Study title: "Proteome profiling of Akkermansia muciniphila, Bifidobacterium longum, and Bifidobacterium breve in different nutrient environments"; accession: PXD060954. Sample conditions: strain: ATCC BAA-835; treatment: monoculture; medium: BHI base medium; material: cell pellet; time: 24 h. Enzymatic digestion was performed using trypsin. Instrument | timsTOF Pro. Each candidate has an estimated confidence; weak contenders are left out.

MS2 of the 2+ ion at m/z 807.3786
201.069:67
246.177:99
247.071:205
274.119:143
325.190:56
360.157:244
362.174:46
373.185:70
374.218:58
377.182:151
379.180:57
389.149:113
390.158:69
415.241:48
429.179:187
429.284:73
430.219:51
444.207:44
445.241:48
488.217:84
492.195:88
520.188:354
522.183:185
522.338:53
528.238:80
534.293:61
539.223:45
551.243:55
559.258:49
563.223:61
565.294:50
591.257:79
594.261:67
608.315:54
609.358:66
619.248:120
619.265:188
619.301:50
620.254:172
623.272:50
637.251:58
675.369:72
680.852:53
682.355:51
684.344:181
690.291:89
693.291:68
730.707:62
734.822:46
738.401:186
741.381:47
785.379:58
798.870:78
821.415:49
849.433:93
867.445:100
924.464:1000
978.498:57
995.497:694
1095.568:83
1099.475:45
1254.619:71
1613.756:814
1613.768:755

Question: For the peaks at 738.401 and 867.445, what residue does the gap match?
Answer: Taking the difference yields 129.044, in agreement with glutamate (E), residue mass 129.043.

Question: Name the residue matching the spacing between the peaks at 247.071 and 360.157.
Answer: Observed difference: 113.086. Matching residue: leucine or isoleucine (L/I). Residue mass: 113.084.

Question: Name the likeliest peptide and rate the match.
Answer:
* MDLC[Carbamidomethyl]VAGEESYLVK, probability 0.99

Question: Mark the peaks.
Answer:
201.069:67 ?
246.177:99 y2
247.071:205 b2
274.119:143 internal LC[Carbamidomethyl]
325.190:56 ?
360.157:244 b3
362.174:46 ?
373.185:70 ?
374.218:58 ?
377.182:151 ?
379.180:57 ?
389.149:113 internal DLC[Carbamidomethyl]
390.158:69 ?
415.241:48 ?
429.179:187 ?
429.284:73 ?
430.219:51 ?
444.207:44 ?
445.241:48 ?
488.217:84 internal DLC[Carbamidomethyl]V
492.195:88 a4
520.188:354 b4
522.183:185 ?
522.338:53 ?
528.238:80 ?
534.293:61 ?
539.223:45 ?
551.243:55 ?
559.258:49 ?
563.223:61 ?
565.294:50 ?
591.257:79 a5
594.261:67 ?
608.315:54 ?
609.358:66 y5
619.248:120 ?
619.265:188 b5
619.301:50 ?
620.254:172 ?
623.272:50 ?
637.251:58 ?
675.369:72 ?
680.852:53 ?
682.355:51 ?
684.344:181 y12^2+
690.291:89 b6
693.291:68 ?
730.707:62 ?
734.822:46 ?
738.401:186 y6
741.381:47 ?
785.379:58 ?
798.870:78 parent-NH3^2+
821.415:49 ?
849.433:93 y7-H2O
867.445:100 y7
924.464:1000 y8
978.498:57 ?
995.497:694 y9
1095.568:83 ?
1099.475:45 ?
1254.619:71 ?
1613.756:814 parent
1613.768:755 ?

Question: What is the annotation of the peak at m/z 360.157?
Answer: The ion b3 accounts for m/z 360.157: the first 3 residues (MDL), charge 1+.

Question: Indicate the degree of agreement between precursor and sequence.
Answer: m/z calculated: 807.3811. Resulting error: -3.1 ppm.